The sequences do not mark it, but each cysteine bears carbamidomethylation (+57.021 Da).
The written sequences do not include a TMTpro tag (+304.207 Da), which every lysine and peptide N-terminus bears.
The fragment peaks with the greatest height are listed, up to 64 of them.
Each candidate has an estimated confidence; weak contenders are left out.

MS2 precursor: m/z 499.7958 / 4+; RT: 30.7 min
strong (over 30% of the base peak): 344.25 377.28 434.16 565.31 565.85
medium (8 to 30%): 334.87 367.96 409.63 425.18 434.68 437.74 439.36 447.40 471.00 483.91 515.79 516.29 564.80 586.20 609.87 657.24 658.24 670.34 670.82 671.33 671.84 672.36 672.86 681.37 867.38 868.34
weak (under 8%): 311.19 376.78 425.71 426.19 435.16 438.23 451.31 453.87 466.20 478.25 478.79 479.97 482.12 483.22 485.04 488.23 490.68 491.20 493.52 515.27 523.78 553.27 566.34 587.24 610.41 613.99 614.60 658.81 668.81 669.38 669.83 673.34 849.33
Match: KHGVVPLATYM(+15.99)R (0.98)
Monoisotopic mass: 1995.1585 Da | Share of listed intensity explained: 35% | Cleavages seen: 6 of 11 | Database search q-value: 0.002 | Source protein: Large ribosomal subunit protein eL21 (RPL21, P46778) | Location: 21-32 | Measured neutral mass: 1995.154 Da
Peaks accounted for:
y7²⁺ 434.16
b2²⁺ 437.74
y8²⁺ 483.91
b4²⁺ 515.79
b5²⁺ 565.31
y4 586.20
y4 iso1 587.24
b6²⁺ 613.99
y5 657.24
b7²⁺ 670.82
y7 867.38
y7 iso1 868.34

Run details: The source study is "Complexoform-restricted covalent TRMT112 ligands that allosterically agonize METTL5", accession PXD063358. Sample organism: Homo sapiens. Sample details: strain: Ramos; material: cells; extract: streptavidin enrichment of probe-labelled proteins (protein-directed ABPP); method: TMT multiplex, MS3, Orbitrap; multiplexed conditions: DMSO or competitors FWG-1A, FWG-1B, FWG-2A, FWG-2B (50 µM, 3 h) followed by alkyne probes FWG-3A, FWG-3B, FWG-4A, FWG-4B (10 µM, 1 h); fraction: 01. The proteins had been digested by trypsin. Note that fragmentation was by CID. Fragment tolerance: 0.5 m/z.